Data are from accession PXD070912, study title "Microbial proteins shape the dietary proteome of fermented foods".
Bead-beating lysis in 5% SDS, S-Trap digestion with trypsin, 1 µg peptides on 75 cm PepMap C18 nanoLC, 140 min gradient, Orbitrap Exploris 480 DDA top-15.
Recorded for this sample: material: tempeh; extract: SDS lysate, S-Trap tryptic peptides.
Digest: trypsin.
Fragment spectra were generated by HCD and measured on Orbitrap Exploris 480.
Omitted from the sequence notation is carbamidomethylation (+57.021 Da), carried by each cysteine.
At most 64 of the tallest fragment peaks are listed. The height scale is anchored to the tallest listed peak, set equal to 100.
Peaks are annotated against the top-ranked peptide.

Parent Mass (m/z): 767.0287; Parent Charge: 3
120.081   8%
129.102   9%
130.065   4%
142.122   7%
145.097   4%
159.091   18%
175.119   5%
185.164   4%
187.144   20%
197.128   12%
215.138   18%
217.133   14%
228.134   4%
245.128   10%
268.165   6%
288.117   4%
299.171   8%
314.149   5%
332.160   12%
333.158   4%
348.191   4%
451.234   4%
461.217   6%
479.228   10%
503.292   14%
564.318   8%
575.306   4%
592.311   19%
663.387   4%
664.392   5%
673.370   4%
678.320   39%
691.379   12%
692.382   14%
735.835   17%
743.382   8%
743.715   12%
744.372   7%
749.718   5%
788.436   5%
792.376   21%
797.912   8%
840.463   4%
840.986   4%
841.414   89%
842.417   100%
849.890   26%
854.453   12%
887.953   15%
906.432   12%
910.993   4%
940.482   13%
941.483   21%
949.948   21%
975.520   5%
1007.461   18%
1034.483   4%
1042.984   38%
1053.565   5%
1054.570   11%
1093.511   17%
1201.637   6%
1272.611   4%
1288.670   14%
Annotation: 175.119 [y1], 788.436 [y7], 678.320 [y12(2+)], 735.835 [y13(2+)], 792.376 [y14(2+)], 849.890 [y15(2+)], 906.432 [y16(2+)], 949.948 [y17(2+)], 1007.461 [y18(2+)], 1042.984 [y19(2+)], 1093.511 [y20(2+)], 215.138 [b2], 197.128 [b2-H2O], 268.165 [b3-H2O], 187.144 [a2], 288.117 [internal TAD]
Plausible peptides:
- ITADSLDLDGYTMDEALGSRR (prob. 90%)
Chemical formula: C95H155N27O37S
Theoretical neutral mass: 2298.0798 Da